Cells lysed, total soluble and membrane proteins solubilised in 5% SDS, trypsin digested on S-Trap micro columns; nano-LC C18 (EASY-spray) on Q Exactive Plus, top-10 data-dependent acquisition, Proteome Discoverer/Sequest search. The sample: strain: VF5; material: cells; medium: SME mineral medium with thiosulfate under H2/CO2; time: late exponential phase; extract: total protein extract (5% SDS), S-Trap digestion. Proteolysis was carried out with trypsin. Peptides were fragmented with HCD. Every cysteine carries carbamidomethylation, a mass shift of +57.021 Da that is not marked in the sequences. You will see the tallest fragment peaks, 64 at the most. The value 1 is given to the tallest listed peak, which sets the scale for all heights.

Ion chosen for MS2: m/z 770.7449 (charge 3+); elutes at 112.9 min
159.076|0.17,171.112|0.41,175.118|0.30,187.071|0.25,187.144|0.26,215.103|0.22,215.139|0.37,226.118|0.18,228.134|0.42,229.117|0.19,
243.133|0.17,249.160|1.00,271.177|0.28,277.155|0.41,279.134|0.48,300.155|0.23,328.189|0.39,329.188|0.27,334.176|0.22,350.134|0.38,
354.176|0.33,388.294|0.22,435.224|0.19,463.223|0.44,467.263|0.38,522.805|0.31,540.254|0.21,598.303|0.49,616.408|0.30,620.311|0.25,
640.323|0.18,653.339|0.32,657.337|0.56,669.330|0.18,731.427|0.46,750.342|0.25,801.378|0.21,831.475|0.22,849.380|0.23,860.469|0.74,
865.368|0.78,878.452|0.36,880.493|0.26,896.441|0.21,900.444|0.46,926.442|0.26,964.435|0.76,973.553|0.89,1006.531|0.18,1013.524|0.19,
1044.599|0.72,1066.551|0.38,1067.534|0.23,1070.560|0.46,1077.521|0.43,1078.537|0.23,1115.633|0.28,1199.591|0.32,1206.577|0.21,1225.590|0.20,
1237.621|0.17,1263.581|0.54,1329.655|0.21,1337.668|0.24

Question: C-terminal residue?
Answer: That is lysine (K).

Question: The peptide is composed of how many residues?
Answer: 23 residues in total.

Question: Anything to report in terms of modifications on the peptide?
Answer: Negative.

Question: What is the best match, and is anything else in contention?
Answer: {"GLGAGAKPEVGEEAALEDIDKIK": 0.99}

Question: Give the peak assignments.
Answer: 171.112 [b2], 228.134 [b3], 388.294 [y3], 522.805 [y9^2+], 598.303 [b13^2+], 616.408 [y5], 669.330 [b15^2+], 731.427 [y6], 860.469 [y7], 878.452 [y16^2+], 880.493 [b10], 973.553 [y8], 1006.531 [y19^2+], 1044.599 [y9], 1066.551 [b12], 1070.560 [y21^2+], 1115.633 [y10], 1337.668 [b15]